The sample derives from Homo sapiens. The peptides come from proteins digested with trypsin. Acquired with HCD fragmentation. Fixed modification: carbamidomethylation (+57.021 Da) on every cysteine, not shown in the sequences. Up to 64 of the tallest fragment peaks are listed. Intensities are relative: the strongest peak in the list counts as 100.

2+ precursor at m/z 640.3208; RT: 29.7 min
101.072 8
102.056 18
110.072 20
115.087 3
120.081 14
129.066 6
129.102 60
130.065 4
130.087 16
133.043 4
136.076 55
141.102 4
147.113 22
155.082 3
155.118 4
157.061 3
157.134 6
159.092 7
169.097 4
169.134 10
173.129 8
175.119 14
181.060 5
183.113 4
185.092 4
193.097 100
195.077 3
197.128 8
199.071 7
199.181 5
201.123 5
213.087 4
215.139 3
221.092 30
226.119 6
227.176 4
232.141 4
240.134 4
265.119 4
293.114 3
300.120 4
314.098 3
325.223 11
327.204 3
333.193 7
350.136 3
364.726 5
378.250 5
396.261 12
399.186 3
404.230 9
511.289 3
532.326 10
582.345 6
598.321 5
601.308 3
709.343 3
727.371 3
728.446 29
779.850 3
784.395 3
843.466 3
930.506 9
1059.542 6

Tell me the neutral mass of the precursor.
It comes to 1278.627 Da, via (m/z − 1.00728) × 2.

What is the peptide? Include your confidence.
GYESDPVKAWK - 0.99

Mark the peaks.
a2 = 193.10; y1-18 = 129.10; immonium Y = 136.08; b2 = 221.09; y6 = 728.45; y1 = 147.11; immonium E = 102.06; y1-17 = 130.09; int. PVKA = 396.26; int. PVK = 325.22; y4 = 532.33; int. PV-28 = 169.13; y3 = 404.23; y8 = 930.51; int. PV = 197.13; y2 = 333.19; immonium W = 159.09; y9 = 1059.54; y6^2+ = 364.73; int. DP-28 = 185.09; int. DP = 213.09; int. YE-28 = 265.12; int. SDP = 300.12; int. YE = 293.11; y7 = 843.47; int. SDPV = 399.19; b3 = 350.14

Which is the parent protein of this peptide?
DNA topoisomerase 2-beta (TOP2B, Q02880), residues 1102 to 1112.

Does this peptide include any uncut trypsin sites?
No cut occurred after K8, so the count is 1.

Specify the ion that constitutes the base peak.
That's a2 at m/z 193.097, in other words the first 2 residues (GY), charge 1+, minus CO.

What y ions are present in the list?
y1, y2, y3, y4, y6, y7, y8 and y9.